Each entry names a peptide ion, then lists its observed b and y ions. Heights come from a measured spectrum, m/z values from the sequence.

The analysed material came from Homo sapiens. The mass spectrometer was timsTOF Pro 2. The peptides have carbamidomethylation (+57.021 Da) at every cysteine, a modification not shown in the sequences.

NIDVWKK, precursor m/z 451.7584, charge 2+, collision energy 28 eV
> 228.13: 42 "b2"
> 275.21: 43 "y2"
> 343.16: 22 "b3"
> 461.29: 38 "y3"
> 560.36: 17 "y4"
> 675.38: 100 "y5"
> 756.40: 24 "b6"
> 788.47: 31 "y6"

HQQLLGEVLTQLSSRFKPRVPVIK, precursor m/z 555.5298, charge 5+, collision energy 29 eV
> 266.12: 57 "b2"
> 310.68: 38 "b5^2+"
> 394.18: 76 "b3"
> 404.77: 53 "y7^2+"
> 507.27: 100 "b4"
> 555.39: 37 "y5"
> 620.35: 18 "b5"
> 677.37: 77 "b6"
> 707.44: 28 "y12^2+"
> 763.98: 34 "y13^2+"
> 806.42: 32 "b7"
> 808.54: 29 "y7"
> 828.01: 36 "y14^2+"
> 878.53: 59 "y15^2+"
> 905.48: 22 "b8"
> 935.08: 35 "y16^2+"

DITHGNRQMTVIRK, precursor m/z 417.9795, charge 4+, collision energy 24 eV
> 258.19: 26 "y4^2+"
> 303.21: 27 "y2"
> 416.30: 19 "y3"
> 461.73: 35 "b8^2+"
> 515.37: 44 "y4"
> 601.84: 100 "y10^2+"
> 616.41: 28 "y5"
> 670.37: 17 "y11^2+"
> 720.90: 21 "y12^2+"
> 747.45: 17 "y6"
> 922.45: 21 "b8"

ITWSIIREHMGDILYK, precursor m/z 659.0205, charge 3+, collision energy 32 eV
> 215.14: 10 "b2"
> 310.18: 20 "y2"
> 423.26: 13 "y3"
> 488.25: 24 "b4"
> 488.75: 14 "y8^2+"
> 500.28: 11 "b8^2+"
> 536.34: 11 "y4"
> 568.81: 15 "b9^2+"
> 601.33: 3 "b5"
> 631.32: 19 "y10^2+"
> 634.33: 8 "b10^2+"
> 651.37: 6 "y5"
> 687.86: 11 "y11^2+"
> 708.39: 24 "y6"
> 720.36: 14 "b12^2+"
> 744.41: 29 "y12^2+"
> 776.90: 14 "b13^2+"
> 787.92: 28 "y13^2+"
> 833.44: 9 "b14^2+"
> 839.43: 14 "y7"
> 870.52: 8 "b7"
> 880.96: 100 "y14^2+"
> 914.97: 13 "b15^2+"
> 931.49: 37 "y15^2+"
> 976.49: 7 "y8"
> 999.56: 7 "b8"
> 1105.53: 6 "y9"
> 1261.64: 5 "y10"

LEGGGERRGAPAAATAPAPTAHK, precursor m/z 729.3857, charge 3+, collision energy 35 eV
> 284.17: 82 "y2"
> 553.31: 43 "y5"
> 611.82: 100 "b13^2+"
> 647.34: 97 "b14^2+"
> 666.36: 74 "y15^2+"
> 721.40: 72 "y7"
> 744.41: 34 "y16^2+"
> 792.44: 66 "y8"
> 817.42: 70 "b18^2+"
> 893.48: 32 "y9"
> 951.99: 53 "b21^2+"
> 1020.52: 78 "b22^2+"
> 1035.56: 35 "y11"

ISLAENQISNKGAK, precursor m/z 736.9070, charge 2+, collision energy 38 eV
> 275.17: 100 "y3"
> 403.27: 10 "y4"
> 514.29: 85 "b5"
> 717.43: 52 "y7"
> 869.47: 22 "b8"
> 959.53: 61 "y9"
> 1159.61: 72 "y11"
> 1359.72: 30 "y13"

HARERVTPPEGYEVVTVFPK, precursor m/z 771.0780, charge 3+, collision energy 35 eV
> 244.17: 39 "y2"
> 391.23: 35 "y3"
> 587.31: 100 "b10^2+"
> 761.87: 90 "b13^2+"
> 811.41: 50 "b14^2+"
> 860.94: 70 "b15^2+"
> 911.47: 32 "b16^2+"
> 1034.53: 76 "b18^2+"
> 1044.57: 68 "b9"
> 1138.61: 30 "y10"

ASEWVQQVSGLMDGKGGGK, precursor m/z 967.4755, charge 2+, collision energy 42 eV
> 261.16: 100 "y3"
> 318.18: 87 "y4"
> 474.20: 35 "b4"
> 503.29: 51 "y6"
> 573.27: 52 "b5"
> 618.32: 67 "y7"
> 701.33: 44 "b6"
> 749.36: 41 "y8"
> 928.45: 70 "b8"
> 1006.50: 46 "y11"
> 1015.48: 19 "b9"
> 1105.57: 41 "y12"
> 1185.59: 21 "b11"
> 1233.63: 30 "y13"
> 1361.68: 35 "y14"
> 1460.75: 17 "y15"

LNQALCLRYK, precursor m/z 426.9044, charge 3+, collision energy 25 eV
> 426.74: 62 "y6^2+"
> 462.26: 88 "y7^2+"
> 466.28: 44 "y3"
> 485.27: 35 "b8^2+"
> 526.29: 100 "y8^2+"
> 566.80: 49 "b9^2+"
> 579.36: 20 "y4"
> 739.39: 29 "y5"
> 852.48: 27 "y6"
> 923.51: 44 "y7"

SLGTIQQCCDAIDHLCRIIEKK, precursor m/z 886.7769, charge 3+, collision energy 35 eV
> 359.19: 84 "b4"
> 472.28: 56 "b5"
> 598.85: 81 "y9^2+"
> 600.34: 69 "b6"
> 728.39: 39 "b7"
> 885.95: 100 "y14^2+"
> 888.42: 29 "b8"
> 936.91: 54 "b16^2+"
> 1030.00: 20 "y16^2+"
> 1094.03: 6 "y17^2+"
> 1150.57: 49 "y18^2+"
> 1163.48: 34 "b10"
> 1192.56: 88 "b20^2+"
> 1201.09: 49 "y19^2+"
> 1229.60: 12 "y20^2+"

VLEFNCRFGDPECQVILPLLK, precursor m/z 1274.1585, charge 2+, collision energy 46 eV
> 470.33: 67 "y4"
> 583.42: 100 "y5"
> 1238.56: 45 "b10"
> 1309.75: 49 "y11"
> 1628.87: 23 "y14"

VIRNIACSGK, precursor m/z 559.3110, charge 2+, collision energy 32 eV
> 291.17: 39 "y3"
> 369.26: 40 "b3"
> 451.20: 34 "y4"
> 522.23: 30 "y5"
> 596.39: 42 "b5"
> 635.32: 100 "y6"
> 667.42: 44 "b6"
> 749.36: 12 "y7"
> 827.46: 29 "b7"
> 905.46: 36 "y8"
> 914.49: 47 "b8"
> 971.51: 37 "b9"
> 1018.55: 56 "y9"